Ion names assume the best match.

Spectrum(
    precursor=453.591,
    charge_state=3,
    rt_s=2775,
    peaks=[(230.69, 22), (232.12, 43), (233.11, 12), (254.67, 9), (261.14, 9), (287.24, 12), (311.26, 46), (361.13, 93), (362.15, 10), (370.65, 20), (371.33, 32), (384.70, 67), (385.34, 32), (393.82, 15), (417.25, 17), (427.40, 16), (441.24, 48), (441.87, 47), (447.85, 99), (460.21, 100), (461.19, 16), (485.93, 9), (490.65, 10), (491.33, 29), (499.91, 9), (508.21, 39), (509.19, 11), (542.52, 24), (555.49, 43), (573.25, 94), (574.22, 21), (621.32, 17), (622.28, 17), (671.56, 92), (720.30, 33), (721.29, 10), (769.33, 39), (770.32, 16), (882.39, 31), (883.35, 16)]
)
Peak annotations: 232.12 (y2 +GR) | 460.21 (y4 +VE) | 230.69 (y4^2+) | 573.25 (y5 +L) | 287.24 (y5^2+) | 720.30 (y6 +F) | 417.25 (y7^2+ +L) | 485.93 (y8^2+ +H) | 542.52 (y9^2+ +L) | 393.82 (b6^2+) | 499.91 (b8^2+ +LV) | 508.21 (b4-18) | 621.32 (b5-18) | 622.28 (b5-17) | 311.26 (b5-18^2+) | 384.70 (b6-18^2+) | 441.24 (b7-18^2+) | 361.13 (y3 or a3) | 447.85 (precursor-18^3+) | 461.19 (y4 isotope) | 574.22 (y5 isotope) | 721.29 (y6 isotope)
Peptide: QFLHLFLVEGR
Confidence: high, 99%
Modified residues: none
Monoisotopic mass: 1357.7507 Da
Intensity explained: 64%
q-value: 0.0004
Measured neutral mass: 1357.751 Da

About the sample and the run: Experimental condition: run type: standard; material: synthetic tryptic peptide pool. Measured on Orbitrap Fusion ETD (CID). Expect fragment mass errors of up to 0.5 m/z. Sample: chemically synthesised peptides.